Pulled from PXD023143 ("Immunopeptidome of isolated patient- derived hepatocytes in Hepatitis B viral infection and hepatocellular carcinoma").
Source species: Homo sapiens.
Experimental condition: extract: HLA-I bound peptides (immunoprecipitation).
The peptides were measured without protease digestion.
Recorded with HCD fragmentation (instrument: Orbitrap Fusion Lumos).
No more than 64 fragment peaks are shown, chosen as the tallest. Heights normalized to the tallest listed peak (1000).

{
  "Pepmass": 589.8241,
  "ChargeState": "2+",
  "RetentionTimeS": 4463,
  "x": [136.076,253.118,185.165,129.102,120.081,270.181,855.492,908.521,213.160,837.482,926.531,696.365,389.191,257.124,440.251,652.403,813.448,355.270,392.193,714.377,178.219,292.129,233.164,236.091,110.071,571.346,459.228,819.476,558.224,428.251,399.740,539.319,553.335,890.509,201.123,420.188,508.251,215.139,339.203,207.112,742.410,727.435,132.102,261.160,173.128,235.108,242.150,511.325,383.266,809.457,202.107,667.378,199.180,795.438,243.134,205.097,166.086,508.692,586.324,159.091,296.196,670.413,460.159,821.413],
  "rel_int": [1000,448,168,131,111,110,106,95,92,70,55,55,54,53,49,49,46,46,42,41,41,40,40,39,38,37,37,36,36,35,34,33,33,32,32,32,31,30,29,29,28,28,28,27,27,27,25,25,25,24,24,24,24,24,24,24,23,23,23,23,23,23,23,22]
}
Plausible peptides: {"IVGLSTVGAGAYA": "99%"}
Chemical formula: C53H87N13O17; Mass error: -0.5 ppm; Source protein: Apoptosis-inducing factor 1, mitochondrial (AIFM1, O95831); Order not shown by the fragments: I1-V2, S5-T6, A9-G10, Y12-A13
Ions assigned: 253.12 (y2), 213.16 (b2), 270.18 (b3), 383.27 (b4), 571.35 (b6), 670.41 (b7), 727.44 (b8), 855.49 (b10), 926.53 (b11), 235.11 (y2-H2O), 553.34 (b6-H2O), 652.40 (b7-H2O), 837.48 (b10-H2O), 908.52 (b11-H2O), 185.17 (a2), 355.27 (a4), 173.13 (internal LS-CO), 201.12 (internal LS), 257.12 (internal GAGA), 292.13 (internal GAY), 136.08 (immonium Y)